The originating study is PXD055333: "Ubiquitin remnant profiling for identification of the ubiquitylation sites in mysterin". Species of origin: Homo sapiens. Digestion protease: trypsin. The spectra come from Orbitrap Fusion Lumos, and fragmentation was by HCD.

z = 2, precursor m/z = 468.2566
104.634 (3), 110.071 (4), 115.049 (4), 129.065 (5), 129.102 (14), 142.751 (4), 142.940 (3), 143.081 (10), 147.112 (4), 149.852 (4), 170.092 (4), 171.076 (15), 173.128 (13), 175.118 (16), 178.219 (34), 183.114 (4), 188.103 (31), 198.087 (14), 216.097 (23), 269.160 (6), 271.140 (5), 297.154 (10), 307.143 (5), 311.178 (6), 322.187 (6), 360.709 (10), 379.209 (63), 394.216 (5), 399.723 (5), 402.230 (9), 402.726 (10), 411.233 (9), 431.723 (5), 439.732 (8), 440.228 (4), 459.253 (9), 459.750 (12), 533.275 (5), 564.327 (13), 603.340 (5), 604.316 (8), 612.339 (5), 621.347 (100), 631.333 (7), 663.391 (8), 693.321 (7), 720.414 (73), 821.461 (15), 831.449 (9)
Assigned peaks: {"y1 +R": 175.12, "y2 +F": 322.19, "y3 +G": 379.21, "y4 +K(+114.04)": 621.35, "y4^2": 311.18, "y5 +V": 720.41, "y5^2": 360.71, "y6 +T": 821.46, "y6^2": 411.23, "b2 +NT": 216.10, "y4-17": 604.32, "y6-18^2": 402.23, "y6-17^2": 402.73, "b2-18": 198.09, "b3-18": 297.15, "a2": 188.10, "p-18^2": 459.25}
Best hit: NTVK(+114.04)GFR 99%
Modifications: a diglycine remnant of ubiquitin on K4
Precursor error: +0.2 ppm
Matched intensity: 63%
Backbone bonds with an ion: 6 of 6
Taxon: Homo sapiens
Neutral mass: 934.499 Da
Order taken from the database: none